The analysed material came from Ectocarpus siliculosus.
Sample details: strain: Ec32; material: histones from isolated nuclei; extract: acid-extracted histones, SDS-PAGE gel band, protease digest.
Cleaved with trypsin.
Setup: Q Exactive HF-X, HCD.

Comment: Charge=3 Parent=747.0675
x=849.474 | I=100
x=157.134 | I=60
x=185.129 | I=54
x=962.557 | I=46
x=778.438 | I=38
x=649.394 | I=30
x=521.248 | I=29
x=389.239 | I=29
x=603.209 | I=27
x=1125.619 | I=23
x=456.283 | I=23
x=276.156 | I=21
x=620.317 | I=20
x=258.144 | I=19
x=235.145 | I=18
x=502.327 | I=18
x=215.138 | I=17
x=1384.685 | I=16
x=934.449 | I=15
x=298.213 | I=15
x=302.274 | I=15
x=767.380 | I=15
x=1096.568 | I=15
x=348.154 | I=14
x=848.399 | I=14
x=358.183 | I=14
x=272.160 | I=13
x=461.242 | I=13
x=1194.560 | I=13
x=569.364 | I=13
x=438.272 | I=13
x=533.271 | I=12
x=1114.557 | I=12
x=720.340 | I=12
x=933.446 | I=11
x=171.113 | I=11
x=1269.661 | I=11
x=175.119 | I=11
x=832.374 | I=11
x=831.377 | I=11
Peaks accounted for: 849.474: y7, 157.134: a2, 185.129: b2, 962.557: y8, 778.438: y6, 649.394: y5, 389.239: y3, 1125.619: y9, 456.283: b5, 276.156: y2, 258.144: y2-18, 502.327: y4, 215.138: internal IT, 1384.685: y12, 298.213: b3, 1096.568: b12-18, 348.154: internal AEF, 272.160: internal ITG, 461.242: internal LAEF, 569.364: b6, 438.272: b5-18, 171.113: internal GI, 1269.661: y11
Plausible peptides:
#1 AIITGITGQDGSYLAEFLLEK 0.99
PTMs: none; Chemical formula: C102H163N23O33; Calculated monoisotopic mass: 2238.1784 Da; Cleavages seen: 14 of 20; Neutral mass: 2238.181 Da